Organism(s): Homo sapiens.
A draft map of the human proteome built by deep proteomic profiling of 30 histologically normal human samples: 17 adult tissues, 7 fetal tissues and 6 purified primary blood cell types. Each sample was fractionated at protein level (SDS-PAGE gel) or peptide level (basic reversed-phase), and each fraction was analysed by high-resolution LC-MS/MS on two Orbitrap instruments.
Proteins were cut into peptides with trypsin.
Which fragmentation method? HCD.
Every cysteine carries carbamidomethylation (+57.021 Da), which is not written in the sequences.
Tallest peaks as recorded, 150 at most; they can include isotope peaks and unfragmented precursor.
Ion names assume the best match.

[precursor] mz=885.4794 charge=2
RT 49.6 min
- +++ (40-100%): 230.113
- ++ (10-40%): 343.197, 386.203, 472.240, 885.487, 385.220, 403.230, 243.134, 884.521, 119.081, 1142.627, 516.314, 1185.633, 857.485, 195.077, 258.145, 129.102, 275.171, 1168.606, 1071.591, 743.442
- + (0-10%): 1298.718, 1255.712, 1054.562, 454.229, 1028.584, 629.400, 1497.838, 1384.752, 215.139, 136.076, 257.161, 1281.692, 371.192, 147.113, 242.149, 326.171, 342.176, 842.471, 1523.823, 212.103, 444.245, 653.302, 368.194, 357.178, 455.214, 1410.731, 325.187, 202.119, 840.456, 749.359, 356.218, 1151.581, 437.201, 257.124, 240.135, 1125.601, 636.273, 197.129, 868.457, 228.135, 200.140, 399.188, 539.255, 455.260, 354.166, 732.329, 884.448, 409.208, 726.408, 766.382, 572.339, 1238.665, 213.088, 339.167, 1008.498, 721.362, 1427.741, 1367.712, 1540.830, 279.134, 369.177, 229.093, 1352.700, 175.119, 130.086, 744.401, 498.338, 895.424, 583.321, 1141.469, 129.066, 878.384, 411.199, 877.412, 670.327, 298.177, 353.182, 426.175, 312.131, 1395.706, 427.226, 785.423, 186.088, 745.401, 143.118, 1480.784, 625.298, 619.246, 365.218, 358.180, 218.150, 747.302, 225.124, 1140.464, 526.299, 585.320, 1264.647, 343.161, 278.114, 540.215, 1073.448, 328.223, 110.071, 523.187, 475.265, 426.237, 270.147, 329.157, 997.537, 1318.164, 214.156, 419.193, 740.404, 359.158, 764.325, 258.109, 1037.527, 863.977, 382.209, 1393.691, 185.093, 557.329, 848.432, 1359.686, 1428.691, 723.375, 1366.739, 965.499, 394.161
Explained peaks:
b(2) 230.113
b(3) 343.197
y(3)-NH3 386.203
b(4) 472.240
y(3)-H2O 385.220
y(3) 403.230
LE internal 243.134
y(4) 516.314
y(10) 1185.633
y(7) 857.485
y(2)-NH3 258.145
y(1)-H2O 129.102
y(2) 275.171
y(10)-NH3 1168.606
y(9) 1071.591
y(6) 743.442
y(11) 1298.718
y(9)-NH3 1054.562
b(4)-H2O 454.229
y(5) 629.400
LE-CO internal 215.139
y(2)-H2O 257.161
y(11)-NH3 1281.692
QLE internal 371.192
y(1) 147.113
QL internal 242.149
b(3)-NH3 326.171
NNL internal 342.176
y(13)-NH3 1523.823
b(2)-H2O 212.103
a(4) 444.245
EIN internal 357.178
b(4)-NH3 455.214
y(12)-NH3 1410.731
b(3)-H2O 325.187
a(2) 202.119
y(7)-NH3 840.456
LEI internal 356.218
QQ internal 257.124
IN internal 228.135
IN-CO internal 200.140
NNLI internal 455.260
y(6)-NH3 726.408
b(2)-NH3 213.088
EIN-H2O internal 339.167
NN internal 229.093
y(1)-NH3 130.086
QLE-H2O internal 353.182
EIN internal 13C 358.180
LE-H2O internal 225.124
b(5) 585.320
NGR(+0.98) internal 329.157
y(8)-NH3 997.537
QL-CO internal 214.156
a(5) 557.329
Likeliest peptide: TQLEINGR(+0.98)NNLIQQK 0.65; or TQLEINGRN(+0.98)NLIQQK 0.30
The fragments leave the site open.
Measured neutral mass: 1768.944 Da